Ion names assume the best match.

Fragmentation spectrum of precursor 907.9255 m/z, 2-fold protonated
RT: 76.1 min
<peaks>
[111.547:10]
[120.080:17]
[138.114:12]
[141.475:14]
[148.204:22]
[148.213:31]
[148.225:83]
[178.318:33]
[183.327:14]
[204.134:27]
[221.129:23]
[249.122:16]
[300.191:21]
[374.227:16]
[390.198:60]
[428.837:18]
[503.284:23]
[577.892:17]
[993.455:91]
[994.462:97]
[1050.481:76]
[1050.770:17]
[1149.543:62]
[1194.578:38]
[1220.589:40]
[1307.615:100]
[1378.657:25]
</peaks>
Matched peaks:
Imm-F	120.080
y2	204.134
a2	221.129
b2	249.122
y4	390.198
y5	503.284
y10	1050.481
y11	1149.543
y12	1220.589
y13	1307.615
y14	1378.657
Likeliest peptide: FTSTASAVEDMTAIGEGK
Estimated confidence: 99%
Mods: none; Calculated mass: 1813.8404 Da; Error: -2.2 ppm; Intensity explained: 47%; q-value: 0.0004; Residues the ladder does not order: F1-T2, S3-T4, E9-A13, G15-E16, G17-K18

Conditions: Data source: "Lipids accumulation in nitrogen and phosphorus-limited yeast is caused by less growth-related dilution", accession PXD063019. The study's record names Yarrowia lipolytica and Rhodotorula toruloides. Conditions of this sample: strain: IFO0880; material: cells; method: label-free data-dependent acquisition, Orbitrap Fusion Lumos. Enzymatic digestion was performed using trypsin. How were the ions fragmented? By HCD.